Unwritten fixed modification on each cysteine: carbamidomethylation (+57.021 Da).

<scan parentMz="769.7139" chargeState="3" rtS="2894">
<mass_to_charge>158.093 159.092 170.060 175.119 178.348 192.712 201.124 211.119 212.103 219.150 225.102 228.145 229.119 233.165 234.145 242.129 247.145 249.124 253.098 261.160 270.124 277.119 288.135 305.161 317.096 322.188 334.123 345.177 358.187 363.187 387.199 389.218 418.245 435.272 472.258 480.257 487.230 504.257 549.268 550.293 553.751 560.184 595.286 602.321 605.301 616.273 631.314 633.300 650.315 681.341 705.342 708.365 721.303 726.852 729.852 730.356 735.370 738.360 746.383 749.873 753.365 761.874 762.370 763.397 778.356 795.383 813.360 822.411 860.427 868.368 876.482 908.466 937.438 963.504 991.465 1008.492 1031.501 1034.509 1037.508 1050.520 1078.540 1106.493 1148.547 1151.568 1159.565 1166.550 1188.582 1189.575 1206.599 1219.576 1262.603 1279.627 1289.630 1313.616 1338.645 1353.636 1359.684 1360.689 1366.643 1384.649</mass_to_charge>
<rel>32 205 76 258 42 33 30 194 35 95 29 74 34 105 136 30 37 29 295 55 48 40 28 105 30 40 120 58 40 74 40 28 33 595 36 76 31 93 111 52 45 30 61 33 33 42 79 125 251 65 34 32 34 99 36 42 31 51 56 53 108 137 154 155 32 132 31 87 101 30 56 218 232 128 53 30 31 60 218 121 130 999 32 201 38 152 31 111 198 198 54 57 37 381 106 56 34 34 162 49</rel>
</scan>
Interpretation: FVEGQCNLTVEEWLSKPDR, 0.80
Precursor neutral mass: 2306.120 Da
Fragment assignments: y1-NH3 (158.093), immonium W (159.092), y1 (175.119), a2 (219.150), b2 (247.145), y3 (387.199), y5 (602.321), b6 (721.303), b10 (1148.547), y9 (1159.565), y11 (1359.684), y11 isotope (1360.689)
Another precursor seems to contribute: WM[+15.9949]QDSLITWESK [z=2] - y2 (234.145), b2 (334.123), y3 (363.187), y4 (549.268), y5 (650.315), y6 (763.397), y7 (876.482), y9 (1078.540), y10 (1206.599), y11 (1353.636)

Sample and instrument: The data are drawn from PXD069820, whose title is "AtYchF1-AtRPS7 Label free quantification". Sample species: Arabidopsis thaliana. Conditions of this sample: material: whole seedlings; time: 11 days old. Proteins were cut into peptides with trypsin. Instrument: Orbitrap Fusion Lumos, HCD.